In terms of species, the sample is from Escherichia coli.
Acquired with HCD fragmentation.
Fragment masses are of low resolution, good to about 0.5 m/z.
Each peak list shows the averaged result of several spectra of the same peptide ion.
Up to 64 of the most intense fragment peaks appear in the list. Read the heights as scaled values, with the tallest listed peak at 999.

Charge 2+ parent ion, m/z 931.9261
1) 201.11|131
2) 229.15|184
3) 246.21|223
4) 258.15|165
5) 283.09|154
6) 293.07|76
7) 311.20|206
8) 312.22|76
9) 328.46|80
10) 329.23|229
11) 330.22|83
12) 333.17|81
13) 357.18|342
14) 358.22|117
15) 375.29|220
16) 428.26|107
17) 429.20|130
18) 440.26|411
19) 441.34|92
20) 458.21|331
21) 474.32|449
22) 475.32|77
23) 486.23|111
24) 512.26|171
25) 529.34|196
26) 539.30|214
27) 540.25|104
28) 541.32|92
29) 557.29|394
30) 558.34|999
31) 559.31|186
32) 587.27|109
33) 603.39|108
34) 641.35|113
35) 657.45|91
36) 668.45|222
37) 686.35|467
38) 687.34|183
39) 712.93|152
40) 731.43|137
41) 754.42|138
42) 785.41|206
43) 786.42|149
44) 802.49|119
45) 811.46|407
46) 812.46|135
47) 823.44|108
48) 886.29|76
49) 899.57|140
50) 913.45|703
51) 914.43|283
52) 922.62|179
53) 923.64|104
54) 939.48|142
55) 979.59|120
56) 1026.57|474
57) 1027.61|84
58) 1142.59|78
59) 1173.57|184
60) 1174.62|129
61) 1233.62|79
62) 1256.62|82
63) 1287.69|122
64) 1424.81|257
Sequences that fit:
1) MSQDNNFSQGPVPQSAR, 99%
Modified residues: none
Theoretical neutral mass: 1861.8377 Da
Taxon: Escherichia coli
Order not fixed by the main ion series: M1-N5, P13-Q14, A16-R17
Peak assignments:
y2: 246.21
y3: 333.17
y5: 558.34
y6: 657.45
y7: 754.42
y8: 811.46
y9: 939.48
y10: 1026.57
y11: 1173.57
y11++: 587.27
y12: 1287.69
y2-NH3: 229.15
b2-H2O: 201.11
b3-H2O: 329.23
y5 M+1: 559.31
y8 M+1: 812.46
y10 M+1: 1027.61
y11 M+1: 1174.62